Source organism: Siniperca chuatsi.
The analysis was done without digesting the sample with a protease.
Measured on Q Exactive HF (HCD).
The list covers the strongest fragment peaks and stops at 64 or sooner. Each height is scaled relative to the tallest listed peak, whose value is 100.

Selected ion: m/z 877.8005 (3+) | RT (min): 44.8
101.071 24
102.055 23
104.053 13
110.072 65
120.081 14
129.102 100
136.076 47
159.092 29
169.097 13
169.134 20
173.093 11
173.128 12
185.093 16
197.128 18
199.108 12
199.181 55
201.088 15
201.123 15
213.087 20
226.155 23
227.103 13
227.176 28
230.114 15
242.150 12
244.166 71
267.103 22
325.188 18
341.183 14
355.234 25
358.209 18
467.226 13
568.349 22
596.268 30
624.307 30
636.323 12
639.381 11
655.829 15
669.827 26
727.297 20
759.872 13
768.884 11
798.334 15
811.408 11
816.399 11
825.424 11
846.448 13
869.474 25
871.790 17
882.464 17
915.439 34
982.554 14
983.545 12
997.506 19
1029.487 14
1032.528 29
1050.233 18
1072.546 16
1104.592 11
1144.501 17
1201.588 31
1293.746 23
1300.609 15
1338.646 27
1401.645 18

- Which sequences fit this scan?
  1) YNELRVAPEEHPTLLTEAPLNPK, probability 0.99

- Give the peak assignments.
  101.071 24 ?
102.055 23 imm. E
104.053 13 ?
110.072 65 imm. H
120.081 14 ?
129.102 100 y1-H2O
136.076 47 imm. Y
159.092 29 ?
169.097 13 ?
169.134 20 ?
173.093 11 ?
173.128 12 ?
185.093 16 ?
197.128 18 ?
199.108 12 ?
199.181 55 ?
201.088 15 ?
201.123 15 ?
213.087 20 ?
226.155 23 y2-H2O
227.103 13 ?
227.176 28 ?
230.114 15 ?
242.150 12 ?
244.166 71 y2
267.103 22 ?
325.188 18 internal PLN
341.183 14 y3-NH3
355.234 25 ?
358.209 18 y3
467.226 13 ?
568.349 22 y5
596.268 30 ?
624.307 30 ?
636.323 12 ?
639.381 11 y6
655.829 15 ?
669.827 26 b11++
727.297 20 ?
759.872 13 b13-H2O++
768.884 11 b13++
798.334 15 ?
811.408 11 ?
816.399 11 ?
825.424 11 b14++
846.448 13 b7
869.474 25 y8
871.790 17 p-H2O+++
882.464 17 ?
915.439 34 ?
982.554 14 y9
983.545 12 ?
997.506 19 ?
1029.487 14 ?
1032.528 29 b18++
1050.233 18 ?
1072.546 16 b9
1104.592 11 ?
1144.501 17 ?
1201.588 31 b10
1293.746 23 y12
1300.609 15 ?
1338.646 27 b11
1401.645 18 ?

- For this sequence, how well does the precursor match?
  The mass error is +3.5 ppm, as the calculated m/z is 877.7974.

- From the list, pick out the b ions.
  b7, b9, b10, b11, b13, b14 and b18.

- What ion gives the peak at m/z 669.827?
  m/z 669.827: b11++, the first 11 residues (YNELRVAPEEH), charge 2+.